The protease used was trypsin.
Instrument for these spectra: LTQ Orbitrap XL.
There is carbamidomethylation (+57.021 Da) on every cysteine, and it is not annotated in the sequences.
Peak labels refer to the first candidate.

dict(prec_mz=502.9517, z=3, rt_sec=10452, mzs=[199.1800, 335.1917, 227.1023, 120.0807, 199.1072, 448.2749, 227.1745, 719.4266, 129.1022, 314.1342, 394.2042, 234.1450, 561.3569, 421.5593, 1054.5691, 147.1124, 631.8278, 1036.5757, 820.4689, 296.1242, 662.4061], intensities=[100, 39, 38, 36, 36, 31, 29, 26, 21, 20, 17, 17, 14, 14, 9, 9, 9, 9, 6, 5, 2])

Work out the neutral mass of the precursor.
Result 1505.833 Da; calc: (m/z − 1.00728) × 3.

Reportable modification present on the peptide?
The answer is no.

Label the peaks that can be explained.
147.1124  y1 +K
234.1450  y2 +S
335.1917  y3 +T
448.2749  y4 +I
561.3569  y5 +L
662.4061  y6 +T
719.4266  y7 +G
820.4689  y8 +T
1054.5691  y10 +SF
227.1745  b2 +LL
129.1022  y1-H2O
631.8278  y12-H2O²⁺
199.1800  a2
199.1072  int(PE-CO)
227.1023  int(PE)
296.1242  int(PES-H2O)
314.1342  int(PES)
120.0807  imm(F)

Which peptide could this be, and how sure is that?
LLPESFTGTLITSK
Conf.: very strong
Next best: n/a

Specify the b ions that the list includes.
b2.

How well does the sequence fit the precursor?
theoretical_mz=502.9520; error=-0.6 ppm.

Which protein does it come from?
Outer-membrane porin D (oprQ, Q88R66), residues 158 to 171.

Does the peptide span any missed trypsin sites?
No site was missed.